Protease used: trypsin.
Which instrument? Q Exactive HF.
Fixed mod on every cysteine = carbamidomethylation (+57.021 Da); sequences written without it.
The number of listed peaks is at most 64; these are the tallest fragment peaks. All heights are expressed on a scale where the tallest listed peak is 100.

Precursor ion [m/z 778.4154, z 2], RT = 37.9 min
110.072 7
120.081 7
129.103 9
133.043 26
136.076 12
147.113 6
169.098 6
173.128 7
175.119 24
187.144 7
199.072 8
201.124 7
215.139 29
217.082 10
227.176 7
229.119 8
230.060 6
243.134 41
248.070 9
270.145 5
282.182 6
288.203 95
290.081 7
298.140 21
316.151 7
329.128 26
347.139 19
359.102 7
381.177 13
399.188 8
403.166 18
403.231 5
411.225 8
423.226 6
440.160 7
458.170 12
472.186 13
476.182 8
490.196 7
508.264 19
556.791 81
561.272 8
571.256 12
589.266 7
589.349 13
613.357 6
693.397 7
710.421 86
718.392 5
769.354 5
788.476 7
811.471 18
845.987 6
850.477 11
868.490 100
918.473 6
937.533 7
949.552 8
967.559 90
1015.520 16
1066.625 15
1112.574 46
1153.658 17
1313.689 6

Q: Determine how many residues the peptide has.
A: 14 amino acid residues.

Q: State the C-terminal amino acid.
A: Arginine [R].

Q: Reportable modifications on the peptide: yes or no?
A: No reportable modification.

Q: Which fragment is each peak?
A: 175.119 = y1 +R | 288.203 = y2 +I | 403.231 = y3 +D | 710.421 = y6 +PPI | 811.471 = y7 +T | 868.490 = y8 +G | 967.559 = y9 +V | 1066.625 = y10 +V | 1153.658 = y11 +S | 1313.689 = y12 +C | 243.134 = b2 +IE | 403.166 = b3 +C | 490.196 = b4 +S | 589.266 = b5 +V | 693.397 = y6-17 | 850.477 = y8-18 | 949.552 = y9-18 | 472.186 = b4-18 | 571.256 = b5-18 | 215.139 = a2 | 561.272 = a5 | 201.124 = internal ID-28 | 229.119 = internal ID | 230.060 = internal CS-18 | 248.070 = internal CS | 290.081 = internal EC | 329.128 = internal CSV-18 | 347.139 = internal CSV | 423.226 = internal PPID | 476.182 = internal ECSV | 133.043 = Imm-C(cam)

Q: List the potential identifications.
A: IECSVVGTPPIDIR
Confidence in the match: firm, 99%

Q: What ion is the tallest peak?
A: Identity of m/z 868.490: y8 - the last 8 residues (GTPPIDIR), charge 1+.

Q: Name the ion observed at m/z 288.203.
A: m/z 288.203 is identified as y2, representing the last 2 residues (IR), charge 1+.

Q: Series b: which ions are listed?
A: b2, b3, b4 and b5.